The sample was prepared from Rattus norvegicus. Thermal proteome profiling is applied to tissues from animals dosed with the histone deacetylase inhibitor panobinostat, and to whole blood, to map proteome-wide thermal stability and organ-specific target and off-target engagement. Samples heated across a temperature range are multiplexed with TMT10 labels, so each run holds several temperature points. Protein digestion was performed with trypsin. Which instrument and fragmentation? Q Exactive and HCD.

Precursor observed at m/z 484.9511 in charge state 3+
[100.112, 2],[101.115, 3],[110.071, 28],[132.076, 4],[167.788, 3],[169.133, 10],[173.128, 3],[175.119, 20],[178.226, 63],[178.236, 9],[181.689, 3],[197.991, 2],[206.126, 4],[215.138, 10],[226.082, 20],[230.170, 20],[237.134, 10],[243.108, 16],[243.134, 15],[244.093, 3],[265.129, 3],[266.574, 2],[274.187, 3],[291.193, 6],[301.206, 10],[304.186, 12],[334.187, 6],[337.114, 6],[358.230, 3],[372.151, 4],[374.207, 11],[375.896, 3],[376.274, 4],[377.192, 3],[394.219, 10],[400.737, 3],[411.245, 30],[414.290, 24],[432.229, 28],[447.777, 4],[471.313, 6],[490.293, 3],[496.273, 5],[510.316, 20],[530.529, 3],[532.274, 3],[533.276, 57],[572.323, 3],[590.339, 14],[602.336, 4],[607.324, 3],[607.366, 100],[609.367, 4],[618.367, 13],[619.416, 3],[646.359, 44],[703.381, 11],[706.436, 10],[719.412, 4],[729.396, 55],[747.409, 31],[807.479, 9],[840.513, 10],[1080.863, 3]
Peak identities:
- y1 +R, 175.119
- y2 +V, 274.187
- y3 +H, 411.245
- y3 2+, 206.126
- y4 +V, 510.316
- y5 +P, 607.366
- y5 2+, 304.186
- y6 +V, 706.436
- y7 +T, 807.479
- b2 +(+229.16)-SD, 432.229
- b3 +T, 533.276
- b4 +L, 646.359
- b5 +T, 747.409
- y3-NH3, 394.219
- b5-H2O, 729.396
- a4, 618.367
- a5, 719.412
- int(TL), 215.138
- int(VH), 237.134
- int(PVH), 334.187
- imm. H, 110.071
- tag ion, 230.170
First choice: (+229.16)-SDTLTVPVHVR [high]
Formula: C61[13C]4H110N17[15N]O19; Calculated mass: 1451.8299 Da; Intensity explained: 62%; Backbone bonds with an ion: 9 of 10; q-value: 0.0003; Protein: Shroom family member 3 (Shroom3, A0ABK0LXV9); Stretches of unproven order: S1-D2